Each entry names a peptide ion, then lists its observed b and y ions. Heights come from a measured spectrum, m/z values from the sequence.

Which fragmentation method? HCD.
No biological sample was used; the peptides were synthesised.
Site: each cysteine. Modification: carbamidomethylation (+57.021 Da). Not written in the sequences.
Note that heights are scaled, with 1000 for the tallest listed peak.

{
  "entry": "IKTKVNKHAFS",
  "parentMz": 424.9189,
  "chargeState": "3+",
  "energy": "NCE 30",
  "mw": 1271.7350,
  "mzs": [106.050, 242.186, 253.118, 461.214, 465.761, 510.819, 516.285, 580.333, 589.309, 703.352, 802.421, 930.516, 1031.563],
  "intensities": [200, 110, 210, 90, 120, 130, 760, 1000, 60, 150, 210, 80, 60],
  "ion": ["y1", "b2", "y2", "y4", "y8²⁺", "b9²⁺", "y9²⁺", "y10²⁺", "y5", "y6", "y7", "y8", "y9"]
}

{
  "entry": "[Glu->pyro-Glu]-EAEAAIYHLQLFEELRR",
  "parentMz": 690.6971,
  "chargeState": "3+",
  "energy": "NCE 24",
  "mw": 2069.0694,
  "mzs": [175.119, 312.119, 383.156, 425.233, 454.193, 567.277, 602.346, 670.875, 702.389, 752.407, 808.949, 844.468, 879.986],
  "intensities": [70, 200, 320, 90, 300, 100, 90, 340, 70, 1000, 770, 420, 100],
  "ion": ["y1", "b3", "b4", "y6²⁺", "b5", "b6", "y9²⁺", "y10²⁺", "y5", "y11²⁺", "y12²⁺", "y13²⁺", "y14²⁺"]
}

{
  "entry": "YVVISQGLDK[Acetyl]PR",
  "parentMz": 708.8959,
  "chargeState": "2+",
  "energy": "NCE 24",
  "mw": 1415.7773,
  "mzs": [175.119, 263.139, 272.172, 362.207, 428.238, 442.277, 471.754, 475.292, 528.296, 557.304, 562.324, 577.830, 627.364, 670.388, 690.382, 727.410, 747.404, 855.468, 942.500, 975.515, 1055.584, 1145.620, 1154.653],
  "intensities": [20, 560, 200, 610, 30, 110, 90, 150, 70, 160, 80, 250, 20, 80, 80, 480, 20, 260, 1000, 30, 530, 50, 350],
  "ion": ["y1", "b2", "y2", "b3", "y7²⁺", "y3", "y8²⁺", "b4", "y9²⁺", "y4", "b5", "y10²⁺", "y11²⁺", "y5", "b6", "y6", "b7", "y7", "y8", "b9", "y9", "b10", "y10"]
}

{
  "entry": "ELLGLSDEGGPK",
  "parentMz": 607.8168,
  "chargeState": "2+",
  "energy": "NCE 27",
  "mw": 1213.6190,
  "mzs": [243.134, 244.166, 301.187, 356.218, 358.208, 401.701, 413.239, 486.753, 487.251, 526.324, 543.295, 602.278, 689.310, 802.394, 859.416, 972.500],
  "intensities": [560, 20, 20, 80, 60, 40, 100, 280, 180, 40, 20, 150, 970, 230, 1000, 450],
  "ion": ["b2", "y2", "y3", "b3", "y4", "y8²⁺", "b4", "y10²⁺", "y5", "b5", "y11²⁺", "y6", "y7", "y8", "y9", "y10"]
}

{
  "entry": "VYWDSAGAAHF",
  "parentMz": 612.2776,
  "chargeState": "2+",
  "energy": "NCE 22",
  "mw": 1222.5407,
  "mzs": [166.086, 263.139, 303.145, 374.182, 445.219, 449.218, 481.212, 502.241, 562.743, 564.245, 573.278, 651.277, 660.310, 722.314, 775.337, 961.416, 1124.480],
  "intensities": [200, 390, 30, 30, 20, 50, 240, 150, 170, 60, 100, 30, 180, 20, 340, 1000, 60],
  "ion": ["y1", "b2", "y2", "y3", "y4", "b3", "y9²⁺", "y5", "y10²⁺", "b4", "y6", "b5", "y7", "b6", "y8", "y9", "y10"]
}

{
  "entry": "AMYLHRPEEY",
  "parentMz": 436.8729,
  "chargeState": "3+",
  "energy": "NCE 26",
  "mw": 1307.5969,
  "mzs": [182.081, 203.085, 366.148, 386.700, 415.693, 472.235, 499.747, 537.219, 553.767, 564.269, 616.291, 619.287, 693.320, 772.392, 830.379, 943.463, 1106.526],
  "intensities": [230, 100, 60, 10, 390, 240, 60, 100, 1000, 380, 10, 870, 150, 30, 340, 110, 30],
  "ion": ["y1", "b2", "b3", "b6²⁺", "y6²⁺", "y7²⁺", "b8²⁺", "y4", "y8²⁺", "b9²⁺", "b5", "y9²⁺", "y5", "b6", "y6", "y7", "y8"]
}

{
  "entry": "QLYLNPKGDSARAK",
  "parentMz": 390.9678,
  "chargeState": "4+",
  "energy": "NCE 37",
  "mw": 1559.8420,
  "mzs": [147.113, 218.150, 223.148, 242.150, 266.664, 278.159, 310.510, 324.177, 348.525, 352.688, 374.251, 386.219, 405.213, 416.735, 445.288, 465.262, 518.297, 522.283, 532.320, 647.347, 672.357, 704.369, 832.464, 929.516, 1043.559],
  "intensities": [160, 70, 20, 170, 260, 30, 40, 70, 90, 180, 110, 40, 230, 150, 160, 130, 20, 270, 660, 180, 30, 1000, 70, 50, 20],
  "ion": ["y1", "y2", "y4²⁺", "b2", "y5²⁺", "y8³⁺", "y9³⁺", "y6²⁺", "y10³⁺", "y7²⁺", "y3", "y11³⁺", "b3", "y8²⁺", "y4", "y9²⁺", "b4", "y10²⁺", "y5", "y6", "b12²⁺", "y7", "y8", "y9", "y10"]
}

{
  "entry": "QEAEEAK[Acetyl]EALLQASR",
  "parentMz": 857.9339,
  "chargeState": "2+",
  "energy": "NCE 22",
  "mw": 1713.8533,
  "mzs": [175.119, 258.108, 262.151, 329.146, 333.188, 458.188, 461.247, 564.822, 571.272, 574.331, 587.231, 658.268, 687.415, 693.865, 729.383, 758.452, 828.373, 887.495, 957.416, 1028.453, 1057.600, 1128.637, 1141.537, 1254.621, 1257.680, 1382.680, 1386.722, 1453.717, 1457.759, 1540.749],
  "intensities": [140, 240, 380, 210, 710, 200, 940, 40, 20, 920, 190, 260, 560, 20, 150, 710, 240, 1000, 180, 210, 650, 520, 340, 300, 440, 190, 200, 130, 300, 30],
  "ion": ["y1", "b2", "y2", "b3", "y3", "b4", "y4", "y10²⁺", "b10²⁺", "y5", "b5", "b6", "y6", "y12²⁺", "y13²⁺", "y7", "b7", "y8", "b8", "b9", "y9", "y10", "b10", "b11", "y11", "b12", "y12", "b13", "y13", "b14"]
}

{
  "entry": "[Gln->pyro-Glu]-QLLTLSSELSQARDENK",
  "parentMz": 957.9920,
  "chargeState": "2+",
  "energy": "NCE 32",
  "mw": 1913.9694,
  "mzs": [147.113, 225.123, 261.156, 338.207, 390.198, 439.255, 505.225, 552.339, 595.294, 638.810, 661.326, 682.326, 732.363, 738.868, 789.392, 845.934, 860.422, 947.454, 1060.538, 1189.581, 1276.613, 1363.645, 1476.729, 1525.786, 1577.777, 1654.828],
  "intensities": [120, 20, 170, 410, 80, 1000, 50, 210, 30, 90, 110, 190, 190, 170, 150, 50, 170, 480, 350, 230, 390, 750, 160, 60, 80, 50],
  "ion": ["y1", "b2", "y2", "b3", "y3", "b4", "y4", "b5", "y10²⁺", "y11²⁺", "y5", "y12²⁺", "y6", "y13²⁺", "y14²⁺", "y15²⁺", "y7", "y8", "y9", "y10", "y11", "y12", "y13", "b14", "y14", "b15"]
}

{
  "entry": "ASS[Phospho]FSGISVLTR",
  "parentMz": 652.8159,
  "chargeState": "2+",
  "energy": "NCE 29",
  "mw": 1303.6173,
  "mzs": [159.076, 175.119, 276.167, 326.075, 389.251, 488.319, 490.282, 560.175, 575.351, 688.435, 745.457, 832.489, 979.557, 1146.555],
  "intensities": [90, 90, 110, 80, 240, 150, 20, 20, 1000, 180, 740, 870, 230, 60],
  "ion": ["b2", "y1", "y2", "b3", "y3", "y4", "y9²⁺", "b5", "y5", "y6", "y7", "y8", "y9", "y10"]
}

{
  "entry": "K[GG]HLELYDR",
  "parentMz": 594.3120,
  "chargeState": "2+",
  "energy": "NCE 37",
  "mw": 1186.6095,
  "mzs": [175.119, 290.146, 380.204, 453.209, 473.243, 493.288, 566.293, 622.331, 695.336, 735.415, 808.420, 945.479],
  "intensities": [430, 50, 370, 110, 330, 100, 280, 30, 510, 40, 1000, 330],
  "ion": ["y1", "y2", "b2", "y3", "y7²⁺", "b3", "y4", "b4", "y5", "b5", "y6", "y7"]
}